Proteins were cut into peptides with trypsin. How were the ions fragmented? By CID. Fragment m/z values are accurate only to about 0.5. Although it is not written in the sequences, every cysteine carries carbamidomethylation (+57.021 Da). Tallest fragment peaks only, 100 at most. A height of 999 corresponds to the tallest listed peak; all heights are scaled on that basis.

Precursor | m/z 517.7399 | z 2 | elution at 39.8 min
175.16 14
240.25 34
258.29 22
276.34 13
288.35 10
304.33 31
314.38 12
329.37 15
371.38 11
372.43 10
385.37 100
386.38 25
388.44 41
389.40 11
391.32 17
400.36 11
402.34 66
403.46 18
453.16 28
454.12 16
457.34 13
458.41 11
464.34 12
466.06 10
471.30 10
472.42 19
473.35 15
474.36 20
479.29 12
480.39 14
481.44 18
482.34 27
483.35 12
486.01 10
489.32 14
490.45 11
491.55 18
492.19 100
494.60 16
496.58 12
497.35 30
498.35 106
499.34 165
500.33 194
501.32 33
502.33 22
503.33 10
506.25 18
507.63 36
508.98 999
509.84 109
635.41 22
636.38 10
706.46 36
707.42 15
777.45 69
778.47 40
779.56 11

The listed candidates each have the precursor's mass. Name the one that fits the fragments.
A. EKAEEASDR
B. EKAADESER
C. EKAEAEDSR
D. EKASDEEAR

The answer is EKAADESER, option B. Matched b and y ions per candidate: 8 for A, 11 for B, 9 for C and 7 for D.

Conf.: very strong
Annotated peaks:
m/z 508.98: p-H2O++
m/z 498.35: b5-NH3
m/z 777.45: y7
m/z 778.47: y7 isotope
m/z 706.46: y6
m/z 240.25: b2-H2O
m/z 304.33: y2
m/z 497.35: b5-H2O
m/z 635.41: y5
m/z 258.29: b2
m/z 707.42: y6 isotope
m/z 636.38: y5 isotope